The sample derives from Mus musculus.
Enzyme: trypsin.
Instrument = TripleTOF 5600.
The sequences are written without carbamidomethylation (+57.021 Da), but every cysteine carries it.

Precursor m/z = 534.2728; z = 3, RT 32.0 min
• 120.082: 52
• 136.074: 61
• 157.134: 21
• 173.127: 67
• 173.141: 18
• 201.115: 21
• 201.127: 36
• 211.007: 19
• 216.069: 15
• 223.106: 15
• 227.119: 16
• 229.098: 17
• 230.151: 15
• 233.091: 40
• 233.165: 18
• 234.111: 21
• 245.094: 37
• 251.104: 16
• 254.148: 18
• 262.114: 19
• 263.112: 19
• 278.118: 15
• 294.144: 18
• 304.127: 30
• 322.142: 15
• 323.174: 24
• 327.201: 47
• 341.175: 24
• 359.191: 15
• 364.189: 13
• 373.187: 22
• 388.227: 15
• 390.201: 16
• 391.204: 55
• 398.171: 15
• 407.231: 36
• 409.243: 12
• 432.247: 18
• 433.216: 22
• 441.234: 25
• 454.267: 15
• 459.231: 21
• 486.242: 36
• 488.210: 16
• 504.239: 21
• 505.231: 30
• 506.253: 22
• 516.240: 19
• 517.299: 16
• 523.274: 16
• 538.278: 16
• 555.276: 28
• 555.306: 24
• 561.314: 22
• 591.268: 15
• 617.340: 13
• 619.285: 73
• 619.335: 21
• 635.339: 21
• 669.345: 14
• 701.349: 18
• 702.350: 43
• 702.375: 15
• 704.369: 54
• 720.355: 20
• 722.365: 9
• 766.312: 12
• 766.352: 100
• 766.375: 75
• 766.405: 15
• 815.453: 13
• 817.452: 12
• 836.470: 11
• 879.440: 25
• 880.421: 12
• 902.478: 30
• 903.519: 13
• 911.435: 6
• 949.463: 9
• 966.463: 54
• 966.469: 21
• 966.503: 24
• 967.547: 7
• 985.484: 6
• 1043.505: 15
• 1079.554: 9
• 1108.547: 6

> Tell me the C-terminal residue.
That is lysine (K).

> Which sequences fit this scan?
- SLYSAISLFNNPM[+15.9949]K (confidence 99%)

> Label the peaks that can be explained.
F immonium (120.082); Y immonium (136.074); a2 (173.127); b2 (201.127); y2-CH4SO (230.151); y2 (294.144); y3-CH4SO (327.201); internal SAIS (359.191); b3 (364.189); y3-H2O (373.187); y3 (391.204); b4-H2O (433.216); y4-NH3 (488.210); b5-H2O (504.239); b6-H2O (617.340); y5 (619.285); b6 (635.339); b7-H2O (704.369); b7 (722.365); y6 (766.352); b8-H2O (817.452); y7 (879.440); y8-CH4SO (902.478); y8-NH3 (949.463); y8 (966.469); y9 (1079.554)